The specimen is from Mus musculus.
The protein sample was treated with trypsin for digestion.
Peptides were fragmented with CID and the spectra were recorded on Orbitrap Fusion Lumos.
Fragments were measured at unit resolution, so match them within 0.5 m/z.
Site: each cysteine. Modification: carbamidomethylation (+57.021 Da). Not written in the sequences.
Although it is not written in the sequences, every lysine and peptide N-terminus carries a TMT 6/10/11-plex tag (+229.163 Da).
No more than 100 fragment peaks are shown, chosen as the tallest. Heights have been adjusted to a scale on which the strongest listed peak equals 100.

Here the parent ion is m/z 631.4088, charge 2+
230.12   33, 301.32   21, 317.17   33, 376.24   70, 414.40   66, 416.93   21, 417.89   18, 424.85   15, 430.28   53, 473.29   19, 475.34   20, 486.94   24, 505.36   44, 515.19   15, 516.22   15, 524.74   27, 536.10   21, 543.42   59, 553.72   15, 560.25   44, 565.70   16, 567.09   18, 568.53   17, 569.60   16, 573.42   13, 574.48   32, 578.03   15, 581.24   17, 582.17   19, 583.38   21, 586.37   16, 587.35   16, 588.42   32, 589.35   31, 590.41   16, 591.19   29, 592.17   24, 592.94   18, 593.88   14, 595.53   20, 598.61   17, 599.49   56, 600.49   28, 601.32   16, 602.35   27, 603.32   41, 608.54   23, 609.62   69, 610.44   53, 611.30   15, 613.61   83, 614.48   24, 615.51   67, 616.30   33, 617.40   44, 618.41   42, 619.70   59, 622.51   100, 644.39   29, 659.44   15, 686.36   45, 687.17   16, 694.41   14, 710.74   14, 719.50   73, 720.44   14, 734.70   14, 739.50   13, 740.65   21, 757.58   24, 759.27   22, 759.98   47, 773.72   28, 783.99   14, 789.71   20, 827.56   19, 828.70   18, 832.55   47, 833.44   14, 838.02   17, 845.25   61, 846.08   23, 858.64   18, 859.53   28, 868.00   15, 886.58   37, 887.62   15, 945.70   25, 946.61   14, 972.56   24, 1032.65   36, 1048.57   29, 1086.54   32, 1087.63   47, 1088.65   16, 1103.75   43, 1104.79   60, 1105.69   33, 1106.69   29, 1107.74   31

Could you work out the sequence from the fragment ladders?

Neutral mass 1260.803 Da (precursor m/z 631.4088, 2+).

Reading from the C-terminal end, the y series starts at water plus a proton (19.018):
y1 376.24: +357.22 = K(+229.16)
y2 505.36: +129.12 = E
y4 719.50: +214.14 = a gap that may be D + V, or L/I + T (this step gives no order)
y5 832.55: +113.05 = L/I
y6 945.70: +113.15 = L/I
Spacing between the final y ion and MH+: 316.11 = S with the terminal +229.16

b ions: N-terminus first, starting mass one proton (1.007):
b1 317.17: +316.16 = S with the terminal +229.16
b2 430.28: +113.11 = L/I
b3 543.42: +113.14 = L/I
b4 644.39: +100.97 = T
b5 757.58: +113.19 = L/I
b6 886.58: +129.00 = E
Remainder from the last b ion to MH+ minus water: 357.22 = K(+229.16)

The match is the peptide SLLTIEK. Its calculated mass is 1260.806 Da. Telling L from I takes more than these masses.

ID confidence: 0.98
Matched peaks: b1 317.17; y1 376.24; y5^2 416.93; b2 430.28; y6^2 473.29; y2 505.36; b3 543.42; precursor-H2O^2 622.51; b4 644.39; y4 719.50; y4 13C 720.44; b5-H2O 739.50; b5 757.58; y5 832.55; y5 13C 833.44; b6 886.58; b6 13C 887.62; y6 945.70; y6 13C 946.61